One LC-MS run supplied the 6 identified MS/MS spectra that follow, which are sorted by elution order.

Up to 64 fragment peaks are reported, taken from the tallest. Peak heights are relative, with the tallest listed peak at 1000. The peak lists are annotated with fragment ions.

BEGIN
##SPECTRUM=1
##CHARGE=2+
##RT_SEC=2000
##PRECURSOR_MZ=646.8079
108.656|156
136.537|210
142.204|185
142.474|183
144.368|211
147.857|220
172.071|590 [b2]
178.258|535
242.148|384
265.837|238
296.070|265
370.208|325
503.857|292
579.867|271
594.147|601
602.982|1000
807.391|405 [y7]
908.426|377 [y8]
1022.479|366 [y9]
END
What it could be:
* GNVNTSQTEQSK, strong

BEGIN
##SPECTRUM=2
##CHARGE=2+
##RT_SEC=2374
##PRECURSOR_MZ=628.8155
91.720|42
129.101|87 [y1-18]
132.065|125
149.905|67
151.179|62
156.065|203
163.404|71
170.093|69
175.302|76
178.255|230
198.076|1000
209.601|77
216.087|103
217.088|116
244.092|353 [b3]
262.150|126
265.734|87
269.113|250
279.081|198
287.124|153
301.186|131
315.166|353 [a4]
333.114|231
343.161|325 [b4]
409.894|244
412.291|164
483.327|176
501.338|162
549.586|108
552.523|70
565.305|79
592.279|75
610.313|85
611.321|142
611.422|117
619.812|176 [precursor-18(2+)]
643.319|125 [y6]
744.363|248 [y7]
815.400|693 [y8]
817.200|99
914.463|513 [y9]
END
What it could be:
* GADVVATTNSHGK, strong

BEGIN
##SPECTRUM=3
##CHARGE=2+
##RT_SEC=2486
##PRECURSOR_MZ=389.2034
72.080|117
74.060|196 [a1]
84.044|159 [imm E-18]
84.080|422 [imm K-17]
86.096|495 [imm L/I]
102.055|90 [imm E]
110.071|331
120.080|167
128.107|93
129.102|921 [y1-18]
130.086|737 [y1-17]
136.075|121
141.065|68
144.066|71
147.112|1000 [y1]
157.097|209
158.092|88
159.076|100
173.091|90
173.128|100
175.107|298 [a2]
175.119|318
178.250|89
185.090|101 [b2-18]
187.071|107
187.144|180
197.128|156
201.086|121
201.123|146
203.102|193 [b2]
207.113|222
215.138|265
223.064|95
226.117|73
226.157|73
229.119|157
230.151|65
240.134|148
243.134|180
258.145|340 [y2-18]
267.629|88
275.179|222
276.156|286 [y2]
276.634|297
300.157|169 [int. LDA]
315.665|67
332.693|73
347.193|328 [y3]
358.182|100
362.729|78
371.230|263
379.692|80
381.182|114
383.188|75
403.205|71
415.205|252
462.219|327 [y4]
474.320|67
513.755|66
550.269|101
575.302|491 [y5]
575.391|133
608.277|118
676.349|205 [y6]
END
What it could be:
* TTLDAEK, very strong

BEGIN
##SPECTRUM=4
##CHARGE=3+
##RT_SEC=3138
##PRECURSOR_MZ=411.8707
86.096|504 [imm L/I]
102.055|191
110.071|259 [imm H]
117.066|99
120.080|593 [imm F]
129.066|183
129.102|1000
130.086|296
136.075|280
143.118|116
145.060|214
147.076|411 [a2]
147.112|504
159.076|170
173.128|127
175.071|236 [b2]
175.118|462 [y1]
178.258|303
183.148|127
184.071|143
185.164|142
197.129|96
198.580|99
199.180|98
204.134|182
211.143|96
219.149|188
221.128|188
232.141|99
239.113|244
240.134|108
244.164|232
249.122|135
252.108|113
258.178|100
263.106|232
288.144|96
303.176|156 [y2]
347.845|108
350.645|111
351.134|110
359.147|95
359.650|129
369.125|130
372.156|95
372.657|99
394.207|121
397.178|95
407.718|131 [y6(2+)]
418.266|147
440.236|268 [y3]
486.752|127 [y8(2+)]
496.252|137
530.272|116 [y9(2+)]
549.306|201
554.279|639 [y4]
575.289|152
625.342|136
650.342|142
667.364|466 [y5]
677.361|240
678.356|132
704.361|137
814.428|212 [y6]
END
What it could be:
* SSSGTFLNHQR, very strong

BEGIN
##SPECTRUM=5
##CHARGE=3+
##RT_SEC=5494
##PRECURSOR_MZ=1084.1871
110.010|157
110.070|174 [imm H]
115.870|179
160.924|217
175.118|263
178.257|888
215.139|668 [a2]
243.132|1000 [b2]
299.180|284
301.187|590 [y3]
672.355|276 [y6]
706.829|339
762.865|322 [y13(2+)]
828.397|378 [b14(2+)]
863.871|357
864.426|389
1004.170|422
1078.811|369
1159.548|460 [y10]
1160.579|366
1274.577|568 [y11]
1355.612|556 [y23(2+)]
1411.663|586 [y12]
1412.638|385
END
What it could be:
* LELGQGQYHSIEHYALHDNIMEEIEGPK, strong

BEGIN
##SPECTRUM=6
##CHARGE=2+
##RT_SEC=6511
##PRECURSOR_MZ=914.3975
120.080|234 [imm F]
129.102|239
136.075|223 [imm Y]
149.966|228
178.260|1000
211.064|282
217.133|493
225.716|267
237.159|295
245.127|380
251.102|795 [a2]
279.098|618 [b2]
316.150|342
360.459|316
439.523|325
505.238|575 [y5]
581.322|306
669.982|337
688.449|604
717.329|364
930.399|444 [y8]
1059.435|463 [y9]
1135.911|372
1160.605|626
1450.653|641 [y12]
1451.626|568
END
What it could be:
* DYVPFFEYFDGDTGR, strong

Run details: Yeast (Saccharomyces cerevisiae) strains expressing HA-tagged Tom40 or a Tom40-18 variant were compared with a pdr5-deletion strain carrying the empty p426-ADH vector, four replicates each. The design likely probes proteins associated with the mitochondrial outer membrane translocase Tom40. Sample conditions: organism: Saccharomyces cerevisiae. Digestion: trypsin. Fragmentation = HCD.